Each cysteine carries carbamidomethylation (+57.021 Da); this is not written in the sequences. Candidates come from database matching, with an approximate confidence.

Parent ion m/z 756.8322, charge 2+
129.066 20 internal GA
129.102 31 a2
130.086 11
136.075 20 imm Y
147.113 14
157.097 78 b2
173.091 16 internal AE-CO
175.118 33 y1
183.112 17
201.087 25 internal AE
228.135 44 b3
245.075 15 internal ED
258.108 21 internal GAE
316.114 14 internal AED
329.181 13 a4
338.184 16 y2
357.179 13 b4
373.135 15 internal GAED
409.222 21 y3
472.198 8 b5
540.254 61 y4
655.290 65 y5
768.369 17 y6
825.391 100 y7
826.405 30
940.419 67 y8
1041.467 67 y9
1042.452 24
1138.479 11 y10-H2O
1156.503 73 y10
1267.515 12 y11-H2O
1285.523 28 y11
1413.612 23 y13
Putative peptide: VGAEDTDGIDMAYR (prob. 0.99)
Mods: none
Error: -4.2 ppm
Share of listed intensity explained: 91%
Bond coverage: 13 of 13
From protein: Alanine--tRNA ligase, cytoplasmic (Aars1, P50475)
Observed mass: 1511.650 Da

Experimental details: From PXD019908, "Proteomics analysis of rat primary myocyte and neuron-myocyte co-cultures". Sample origin: Rattus norvegicus. Cleavage enzyme: trypsin. The data come from Q Exactive.